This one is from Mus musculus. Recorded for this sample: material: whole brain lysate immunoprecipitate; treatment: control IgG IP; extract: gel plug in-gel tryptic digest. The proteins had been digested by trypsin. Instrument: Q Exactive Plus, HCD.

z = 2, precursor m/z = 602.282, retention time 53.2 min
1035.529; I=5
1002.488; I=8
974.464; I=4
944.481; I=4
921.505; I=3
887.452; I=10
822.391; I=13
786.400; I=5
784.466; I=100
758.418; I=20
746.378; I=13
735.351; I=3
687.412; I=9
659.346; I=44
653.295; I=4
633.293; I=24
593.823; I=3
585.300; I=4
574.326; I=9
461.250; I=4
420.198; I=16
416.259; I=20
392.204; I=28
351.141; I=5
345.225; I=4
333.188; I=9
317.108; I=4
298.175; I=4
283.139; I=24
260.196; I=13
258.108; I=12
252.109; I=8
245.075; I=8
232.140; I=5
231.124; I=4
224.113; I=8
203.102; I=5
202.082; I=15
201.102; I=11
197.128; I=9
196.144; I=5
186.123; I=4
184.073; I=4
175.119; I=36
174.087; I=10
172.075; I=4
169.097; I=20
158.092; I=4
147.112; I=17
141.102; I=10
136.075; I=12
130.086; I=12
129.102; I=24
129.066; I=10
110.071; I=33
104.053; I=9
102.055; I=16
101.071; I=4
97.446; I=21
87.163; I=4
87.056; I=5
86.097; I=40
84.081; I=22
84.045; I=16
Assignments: y1+ +R at 175.119 | y2+ +G at 232.140 | y3+ +L at 345.225 | y4+ +A at 416.259 | y7+ +GGE at 659.346 | y8+ +V at 758.418 | y9+ +E at 887.452 | y10+ +D at 1002.488 | b2+ +NS at 202.082 | b3+ +D at 317.108 | y1-NH3+ at 158.092 | y6-NH3+ at 585.300 | b2-H2O+ at 184.073 | a1+ at 87.056 | a2+ at 174.087 | internal GEA at 258.108 | E-H2O immonium at 84.045 | L/I immonium at 86.097 | E immonium at 102.055
Putative peptide: NSDEVGGEALGR [0.99]
Calculated mass: 1202.5527 Da
Share of listed intensity explained: 33%
Bond coverage: 8 of 11
Measured neutral mass: 1202.549 Da
Peptide ends: one end was not made by the enzyme